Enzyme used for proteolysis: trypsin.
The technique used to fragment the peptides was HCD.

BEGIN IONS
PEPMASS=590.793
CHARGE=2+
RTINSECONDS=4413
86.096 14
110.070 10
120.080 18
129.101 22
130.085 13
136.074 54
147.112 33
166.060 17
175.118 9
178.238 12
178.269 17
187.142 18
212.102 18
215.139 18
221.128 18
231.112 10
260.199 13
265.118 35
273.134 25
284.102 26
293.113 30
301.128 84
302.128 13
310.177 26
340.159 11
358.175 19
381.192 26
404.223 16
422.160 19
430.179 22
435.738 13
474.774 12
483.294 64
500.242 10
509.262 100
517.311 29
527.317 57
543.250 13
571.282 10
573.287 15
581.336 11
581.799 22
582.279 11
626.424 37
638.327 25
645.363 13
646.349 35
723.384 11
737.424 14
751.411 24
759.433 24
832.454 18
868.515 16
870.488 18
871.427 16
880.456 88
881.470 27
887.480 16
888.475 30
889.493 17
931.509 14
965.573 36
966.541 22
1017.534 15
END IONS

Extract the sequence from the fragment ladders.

Charge 2+ and m/z 590.793 put the neutral mass of the precursor at 1179.571 Da.

The y-ion series, read from the C-terminus, with a start of 19.018 (water plus a proton):
y1 147.112: +128.094 = K
y2 310.177: +163.065 = Y
y(n) 638.327: +328.150 = an unresolved gap
y(n) 751.411: +113.084 = L/I
y(n) 880.456: +129.045 = E
y(n) 1017.534: +137.078 = H
What remains between the final y ion and the whole peptide (MH+)? 163.04 = Y

The b series goes from the N-terminus, and its starting value is a proton (1.007):
b2 301.128: +300.121 = a gap that could be H + Y, or N + W
b3 430.179: +129.051 = E
b4 543.250: +113.071 = L/I

Partial sequence: YHEL[gap 328.150]YK. Read L as L or I.

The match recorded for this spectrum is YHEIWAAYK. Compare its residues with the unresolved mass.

328.150 Da is WAA, whose residues add up to 328.154.
Whole peptide: calculated 1179.571 Da, measured 1179.571.

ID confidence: 99%
Ion assignments:
86.096: Imm-L/I
110.070: Imm-H
129.101: y1-H2O
130.085: y1-NH3
136.074: Imm-Y
147.112: y1
273.134: a2
301.128: b2
310.177: y2
430.179: b3
509.262: y8 2+
543.250: b4
581.799: precursor-H2O 2+
582.279: precursor-NH3 2+
638.327: y5
751.411: y6
871.427: b7
880.456: y7
1017.534: y8